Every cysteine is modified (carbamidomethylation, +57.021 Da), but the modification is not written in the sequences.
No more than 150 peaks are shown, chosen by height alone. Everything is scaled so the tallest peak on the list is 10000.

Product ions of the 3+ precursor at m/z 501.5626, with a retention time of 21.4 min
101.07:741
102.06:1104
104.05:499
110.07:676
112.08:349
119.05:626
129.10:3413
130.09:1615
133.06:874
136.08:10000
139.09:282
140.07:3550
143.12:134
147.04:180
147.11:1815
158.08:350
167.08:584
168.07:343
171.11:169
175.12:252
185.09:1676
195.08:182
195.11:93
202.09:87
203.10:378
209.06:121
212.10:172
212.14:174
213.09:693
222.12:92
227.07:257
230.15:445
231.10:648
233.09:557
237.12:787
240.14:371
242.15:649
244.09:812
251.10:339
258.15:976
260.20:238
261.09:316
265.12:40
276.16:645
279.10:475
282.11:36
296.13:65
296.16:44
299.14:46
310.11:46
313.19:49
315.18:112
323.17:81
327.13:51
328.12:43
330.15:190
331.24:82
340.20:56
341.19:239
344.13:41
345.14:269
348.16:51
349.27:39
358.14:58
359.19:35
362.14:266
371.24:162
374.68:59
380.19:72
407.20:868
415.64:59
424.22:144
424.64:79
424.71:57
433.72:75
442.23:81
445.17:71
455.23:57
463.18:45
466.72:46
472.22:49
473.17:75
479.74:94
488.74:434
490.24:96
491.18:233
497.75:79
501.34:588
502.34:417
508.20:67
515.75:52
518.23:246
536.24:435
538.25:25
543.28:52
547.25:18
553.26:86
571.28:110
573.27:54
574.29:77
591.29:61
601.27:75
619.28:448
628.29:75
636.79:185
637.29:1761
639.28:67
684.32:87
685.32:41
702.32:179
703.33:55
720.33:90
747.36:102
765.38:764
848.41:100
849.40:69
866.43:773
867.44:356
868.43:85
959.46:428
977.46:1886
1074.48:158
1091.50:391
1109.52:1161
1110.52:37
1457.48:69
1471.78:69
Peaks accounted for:
| m/z | ion |
|---|---|
| 147.11 | y1 |
| 276.16 | y2 |
| 407.20 | y3 |
| 536.24 | y4 |
| 637.29 | y5 |
| 765.38 | y6 |
| 866.43 | y7 |
| 433.72 | y7²⁺ |
| 497.75 | y8²⁺ |
| 1109.52 | y9 |
| 636.79 | y10²⁺ |
| 231.10 | b2 |
| 129.10 | y1-H2O |
| 130.09 | y1-NH3 |
| 258.15 | y2-H2O |
| 518.23 | y4-H2O |
| 619.28 | y5-H2O |
| 374.68 | y6-NH3²⁺ |
| 424.71 | y7-H2O²⁺ |
| 977.46 | y8-NH3 |
| 488.74 | y8-H2O²⁺ |
| 1091.50 | y9-H2O |
| 213.09 | b2-H2O |
| 102.06 | a1 |
| 203.10 | a2 |
| 212.14 | int TK-H2O |
| 230.15 | int TK |
| 237.12 | int TY-CO |
| 244.09 | int DQ |
| 251.10 | int YD-CO |
| 261.09 | int EM |
| 265.12 | int TY |
| 279.10 | int YD |
| 327.13 | int DQT-H2O |
| 344.13 | int TEM-H2O |
| 345.14 | int DQT |
| 359.19 | int KTE |
| 362.14 | int TEM |
| 490.24 | int KTEM |
| 491.18 | int TEME |
| 101.07 | Imm-Q |
| 104.05 | Imm-M |
| 136.08 | Imm-Y |
| 1110.52 | y9+i |
Possible peptides:
  ETYDQTKTEMEK (99%)
Precursor error: +3.5 ppm; Bonds covered: 10 of 11; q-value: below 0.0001; Precursor neutral mass: 1501.666 Da

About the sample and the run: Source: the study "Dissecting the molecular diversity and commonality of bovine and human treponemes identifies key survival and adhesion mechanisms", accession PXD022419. Sample details: material: cell pellet. The protein sample was treated with trypsin for digestion. The experiment used Q Exactive as its mass spectrometer.